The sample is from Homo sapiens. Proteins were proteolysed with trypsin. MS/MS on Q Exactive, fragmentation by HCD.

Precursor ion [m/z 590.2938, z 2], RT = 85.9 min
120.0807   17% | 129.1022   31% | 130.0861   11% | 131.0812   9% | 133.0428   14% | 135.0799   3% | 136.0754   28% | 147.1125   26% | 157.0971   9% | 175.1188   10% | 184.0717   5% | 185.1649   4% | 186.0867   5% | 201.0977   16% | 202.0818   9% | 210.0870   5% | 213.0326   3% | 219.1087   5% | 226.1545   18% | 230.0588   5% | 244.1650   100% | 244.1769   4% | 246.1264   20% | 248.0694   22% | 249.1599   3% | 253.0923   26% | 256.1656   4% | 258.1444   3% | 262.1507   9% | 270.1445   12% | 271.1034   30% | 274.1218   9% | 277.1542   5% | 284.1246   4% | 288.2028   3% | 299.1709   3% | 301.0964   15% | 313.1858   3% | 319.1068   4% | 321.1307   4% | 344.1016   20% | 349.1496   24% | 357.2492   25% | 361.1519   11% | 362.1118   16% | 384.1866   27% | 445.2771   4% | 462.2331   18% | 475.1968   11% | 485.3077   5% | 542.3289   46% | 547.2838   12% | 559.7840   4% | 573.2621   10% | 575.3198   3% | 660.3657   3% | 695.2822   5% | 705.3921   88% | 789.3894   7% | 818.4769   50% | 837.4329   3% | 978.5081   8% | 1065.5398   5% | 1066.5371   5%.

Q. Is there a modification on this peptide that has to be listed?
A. Yes, record carbamylation on the N-terminus and carbamidomethylation on C3.

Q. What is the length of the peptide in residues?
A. It has 10 residues.

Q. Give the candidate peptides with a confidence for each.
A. [Carbamyl]-ASC[Carbamidomethyl]LYGQLPK [90%]

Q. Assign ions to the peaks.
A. 147.1125 y1; 244.1650 y2; 357.2492 y3; 485.3077 y4; 542.3289 y5; 705.3921 y6; 818.4769 y7; 978.5081 y8; 1065.5398 y9; 202.0818 b2; 362.1118 b3; 475.1968 b4; 695.2822 b6; 129.1022 y1-18; 130.0861 y1-17; 226.1545 y2-18; 184.0717 b2-18; 344.1016 b3-18; 186.0867 int. GQ; 230.0588 int. SC[Carbamidomethyl]-18; 246.1264 int. C[Carbamidomethyl]L-28; 248.0694 int. SC[Carbamidomethyl]; 249.1599 int. LY-28; 274.1218 int. C[Carbamidomethyl]L; 277.1542 int. LY; 299.1709 int. GQL; 349.1496 int. YGQ; 361.1519 int. SC[Carbamidomethyl]L; 462.2331 int. LYGQ; 133.0428 imm(C(cam)); 136.0754 imm(Y); 1066.5371 y9 M+1

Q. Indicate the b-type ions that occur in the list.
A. b2, b3, b4 and b6.

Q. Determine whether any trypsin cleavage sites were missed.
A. No, none.

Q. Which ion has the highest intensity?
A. The ion y2 gives the peak at m/z 244.1650; it corresponds to the last 2 residues (PK), charge 1+.

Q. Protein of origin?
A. Glutathione S-transferase P (GSTP1, P09211), residues 46 to 55.